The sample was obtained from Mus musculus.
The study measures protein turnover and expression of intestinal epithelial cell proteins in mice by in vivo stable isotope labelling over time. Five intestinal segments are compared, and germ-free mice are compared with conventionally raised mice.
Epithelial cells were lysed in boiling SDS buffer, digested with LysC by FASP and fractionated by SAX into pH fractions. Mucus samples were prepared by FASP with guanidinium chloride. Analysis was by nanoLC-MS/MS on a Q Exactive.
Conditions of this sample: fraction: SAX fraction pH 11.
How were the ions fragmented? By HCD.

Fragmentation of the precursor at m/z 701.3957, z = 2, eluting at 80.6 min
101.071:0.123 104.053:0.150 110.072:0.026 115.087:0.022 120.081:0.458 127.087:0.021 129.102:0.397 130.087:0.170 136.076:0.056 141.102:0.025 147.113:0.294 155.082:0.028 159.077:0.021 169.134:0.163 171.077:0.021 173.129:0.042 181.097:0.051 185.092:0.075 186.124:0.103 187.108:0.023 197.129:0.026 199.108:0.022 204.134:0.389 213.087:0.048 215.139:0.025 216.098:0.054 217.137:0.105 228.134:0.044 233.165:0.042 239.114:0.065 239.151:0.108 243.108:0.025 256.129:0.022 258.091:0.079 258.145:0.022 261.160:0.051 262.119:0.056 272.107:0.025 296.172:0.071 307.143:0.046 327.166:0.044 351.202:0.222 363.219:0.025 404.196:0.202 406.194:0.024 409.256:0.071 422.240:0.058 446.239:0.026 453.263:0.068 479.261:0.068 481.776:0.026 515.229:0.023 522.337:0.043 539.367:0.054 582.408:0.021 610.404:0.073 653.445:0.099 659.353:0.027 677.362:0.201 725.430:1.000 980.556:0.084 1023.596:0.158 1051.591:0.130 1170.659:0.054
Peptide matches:
  (cam)-VRLLADPTGAFGK [0.70]
Measured neutral mass: 1400.777 Da
Matched peaks: [(120.081, "imm F"), (129.102, "a1"), (130.087, "y1-NH3"), (147.113, "y1"), (159.077, "internal TG"), (181.097, "internal PT-H2O"), (185.092, "internal DP-CO"), (186.124, "y2-H2O"), (187.108, "y2-NH3"), (199.108, "internal PT"), (204.134, "y2"), (213.087, "internal DP"), (256.129, "internal PTG"), (296.172, "b2-NH3"), (327.166, "internal PTGA"), (351.202, "y3"), (363.219, "b6 2+"), (409.256, "b3-NH3"), (422.240, "y4"), (453.263, "b8-H2O 2+"), (479.261, "y5"), (481.776, "b9-H2O 2+"), (522.337, "b4-NH3"), (539.367, "b4"), (582.408, "a5"), (610.404, "b5"), (659.353, "y7-H2O"), (677.362, "y7"), (725.430, "b6"), (980.556, "b9"), (1023.596, "a10"), (1051.591, "b10")]